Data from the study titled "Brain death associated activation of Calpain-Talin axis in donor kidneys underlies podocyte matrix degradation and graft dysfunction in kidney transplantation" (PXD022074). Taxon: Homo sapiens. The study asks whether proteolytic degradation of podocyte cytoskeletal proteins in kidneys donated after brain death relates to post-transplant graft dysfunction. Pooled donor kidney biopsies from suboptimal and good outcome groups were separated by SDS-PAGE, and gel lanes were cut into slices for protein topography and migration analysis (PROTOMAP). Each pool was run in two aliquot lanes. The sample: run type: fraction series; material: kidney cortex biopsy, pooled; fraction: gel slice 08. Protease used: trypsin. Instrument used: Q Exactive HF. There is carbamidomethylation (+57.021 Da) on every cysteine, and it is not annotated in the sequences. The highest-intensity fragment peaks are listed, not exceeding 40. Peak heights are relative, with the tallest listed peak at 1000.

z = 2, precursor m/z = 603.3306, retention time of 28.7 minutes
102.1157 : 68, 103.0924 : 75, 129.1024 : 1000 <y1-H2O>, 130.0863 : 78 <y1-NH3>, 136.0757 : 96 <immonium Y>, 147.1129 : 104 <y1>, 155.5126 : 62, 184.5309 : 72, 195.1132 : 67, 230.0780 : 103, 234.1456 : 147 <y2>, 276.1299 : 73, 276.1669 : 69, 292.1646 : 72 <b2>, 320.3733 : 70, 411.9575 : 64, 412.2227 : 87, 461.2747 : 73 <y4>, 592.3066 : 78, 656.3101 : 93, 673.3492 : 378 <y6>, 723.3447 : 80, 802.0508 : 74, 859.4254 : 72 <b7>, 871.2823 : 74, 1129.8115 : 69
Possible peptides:
1. KYLQPDNLSK	0.99
Mass error: +1.2 ppm
Bond coverage: 6 of 9
Species: Homo sapiens
Observed mass: 1204.647 Da
Order not shown by the fragments: K1-Y2, L3-Q4, P5-D6